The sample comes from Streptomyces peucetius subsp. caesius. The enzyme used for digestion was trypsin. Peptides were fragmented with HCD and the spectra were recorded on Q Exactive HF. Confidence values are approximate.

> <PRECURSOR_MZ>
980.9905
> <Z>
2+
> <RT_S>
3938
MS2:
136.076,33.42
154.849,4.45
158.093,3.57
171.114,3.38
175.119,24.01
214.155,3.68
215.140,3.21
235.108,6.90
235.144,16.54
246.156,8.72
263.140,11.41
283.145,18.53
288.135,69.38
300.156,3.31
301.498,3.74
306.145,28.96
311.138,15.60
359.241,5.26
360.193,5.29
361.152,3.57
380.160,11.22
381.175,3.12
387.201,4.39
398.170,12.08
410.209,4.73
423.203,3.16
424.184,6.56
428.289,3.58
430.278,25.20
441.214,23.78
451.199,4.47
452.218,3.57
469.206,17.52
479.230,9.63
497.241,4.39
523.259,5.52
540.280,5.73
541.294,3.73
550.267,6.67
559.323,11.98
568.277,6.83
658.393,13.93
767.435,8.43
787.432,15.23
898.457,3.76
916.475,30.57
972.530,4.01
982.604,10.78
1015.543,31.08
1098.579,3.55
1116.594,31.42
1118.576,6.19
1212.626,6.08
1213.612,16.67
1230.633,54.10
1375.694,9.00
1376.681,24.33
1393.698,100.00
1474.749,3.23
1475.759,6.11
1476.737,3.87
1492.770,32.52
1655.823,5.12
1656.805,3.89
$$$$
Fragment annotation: y_1 +R 175.119, y_2 +A 246.156, y_3 +L 359.241, y_4 +A 430.278, y_5 +E 559.323, y_6 +V 658.393, y_7 +E 787.432, y_8 +E 916.475, y_9 +V 1015.543, y_10 +T 1116.594, y_11 +N 1230.633, y_12 +Y 1393.698, y_13 +V 1492.770, y_14 +Y 1655.823, b_3 +ASF 306.145, b_4 +Y 469.206, b_5 +V 568.277, y_1-NH3 158.093, y_8-H2O 898.457, y_10-H2O 1098.579, y_11-H2O 1212.626, y_11-NH3 1213.612, y_12-H2O 1375.694, y_12-NH3 1376.681, y_13-H2O 1474.749, b_3-H2O 288.135, b_4-H2O 451.199, b_5-H2O 550.267, a_4 441.214, a_5 540.280, int. SF 235.108, int. YV-CO 235.144, int. YV 263.140, int. FY-CO 283.145, int. VEA 300.156, int. FY 311.138, int. SFY-H2O 380.160, int. SFY 398.170, int. FYV 410.209, int. SFYV 497.241, imm Y 136.076
Candidate: ASFYVYNTVEEVEALAR
Confidence in the match: 99%
Chemical formula: C89H133N21O29
Precursor error: +4.4 ppm
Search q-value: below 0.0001
Precursor neutral mass: 1959.966 Da